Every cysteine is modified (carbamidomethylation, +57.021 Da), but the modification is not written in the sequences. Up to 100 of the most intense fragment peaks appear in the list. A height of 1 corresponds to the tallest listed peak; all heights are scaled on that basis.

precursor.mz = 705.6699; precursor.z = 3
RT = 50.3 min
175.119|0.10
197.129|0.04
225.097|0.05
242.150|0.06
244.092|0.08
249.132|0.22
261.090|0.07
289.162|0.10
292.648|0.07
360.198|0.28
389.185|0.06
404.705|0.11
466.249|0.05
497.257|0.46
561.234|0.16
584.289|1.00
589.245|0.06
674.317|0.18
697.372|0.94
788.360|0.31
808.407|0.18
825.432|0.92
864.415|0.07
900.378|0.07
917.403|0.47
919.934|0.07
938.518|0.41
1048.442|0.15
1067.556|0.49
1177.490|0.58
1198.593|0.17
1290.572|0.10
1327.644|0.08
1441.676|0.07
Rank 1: KMEGDLNEMEIQLSHANR [near certain]
PTMs: none
Calculated mass: 2113.9885 Da
Error: -0.3 ppm
Share of listed intensity explained: 97%
Backbone bonds with an ion: 14 of 17
Residues the ladder does not order: K1-E3, G4-D5
Assigned peaks: 175.119 y1 | 289.162 y2 | 360.198 y3 | 497.257 y4 | 249.132 y4 2+ | 584.289 y5 | 292.648 y5 2+ | 697.372 y6 | 825.432 y7 | 938.518 y8 | 1067.556 y9 | 1198.593 y10 | 1327.644 y11 | 1441.676 y12 | 389.185 b3 | 561.234 b5 | 674.317 b6 | 788.360 b7 | 917.403 b8 | 1048.442 b9 | 1177.490 b10 | 589.245 b10 2+ | 1290.572 b11 | 808.407 y7-NH3 | 404.705 y7-NH3 2+ | 900.378 b8-NH3 | 225.097 internal-SH | 242.150 internal-IQ | 244.092 internal-NE | 261.090 internal-ME

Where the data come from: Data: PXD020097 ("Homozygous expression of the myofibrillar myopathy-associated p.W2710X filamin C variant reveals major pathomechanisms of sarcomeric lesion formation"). Sampled organism(s): Mus musculus. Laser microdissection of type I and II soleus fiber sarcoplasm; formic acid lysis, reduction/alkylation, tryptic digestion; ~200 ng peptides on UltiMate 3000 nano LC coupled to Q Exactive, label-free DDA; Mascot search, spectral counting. The sample: material: soleus muscle fiber sarcoplasm, laser-microdissected; extract: tryptic digest. Digestion of the proteins employed trypsin. Instrument: Q Exactive.